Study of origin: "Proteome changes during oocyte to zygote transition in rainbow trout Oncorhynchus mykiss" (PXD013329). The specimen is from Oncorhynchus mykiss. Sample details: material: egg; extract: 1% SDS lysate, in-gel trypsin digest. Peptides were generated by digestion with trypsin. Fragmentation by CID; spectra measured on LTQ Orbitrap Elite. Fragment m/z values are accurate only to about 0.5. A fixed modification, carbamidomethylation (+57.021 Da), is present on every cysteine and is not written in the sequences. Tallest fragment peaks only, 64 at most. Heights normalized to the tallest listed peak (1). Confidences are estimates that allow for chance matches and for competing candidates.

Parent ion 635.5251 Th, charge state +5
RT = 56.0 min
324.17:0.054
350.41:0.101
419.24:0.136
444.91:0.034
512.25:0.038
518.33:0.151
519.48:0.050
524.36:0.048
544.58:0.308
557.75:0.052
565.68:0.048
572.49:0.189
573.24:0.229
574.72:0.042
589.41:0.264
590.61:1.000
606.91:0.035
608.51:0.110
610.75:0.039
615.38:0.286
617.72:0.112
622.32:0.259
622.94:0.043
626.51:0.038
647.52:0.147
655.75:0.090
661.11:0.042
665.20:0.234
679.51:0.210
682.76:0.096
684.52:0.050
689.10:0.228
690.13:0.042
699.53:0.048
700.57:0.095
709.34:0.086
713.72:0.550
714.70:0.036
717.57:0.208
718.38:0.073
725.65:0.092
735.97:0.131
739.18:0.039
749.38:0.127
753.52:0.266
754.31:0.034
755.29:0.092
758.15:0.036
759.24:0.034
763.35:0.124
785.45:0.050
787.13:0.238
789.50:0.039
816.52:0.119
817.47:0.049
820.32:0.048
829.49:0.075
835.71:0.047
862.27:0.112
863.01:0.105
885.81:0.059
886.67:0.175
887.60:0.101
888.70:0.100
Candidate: YCVEHPNCPAELVKPIHELAVQAVANSK (very high, 99%)
Chemical formula: C139H221N39O42S2 | Share of listed intensity explained: 18% | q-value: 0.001 | Stretches of unproven order: Y1-C2, V3-E11, V13-K14, P15-A20, A25-K28
What each peak is: 324.17 [b2], 419.24 [y4], 518.33 [y5], 519.48 [y5 isotope], 589.41 [y6], 679.51 [b11 2+], 717.57 [y7], 718.38 [y7 isotope], 735.97 [b12 2+], 739.18 [y14 2+], 816.52 [y8], 817.47 [y8 isotope]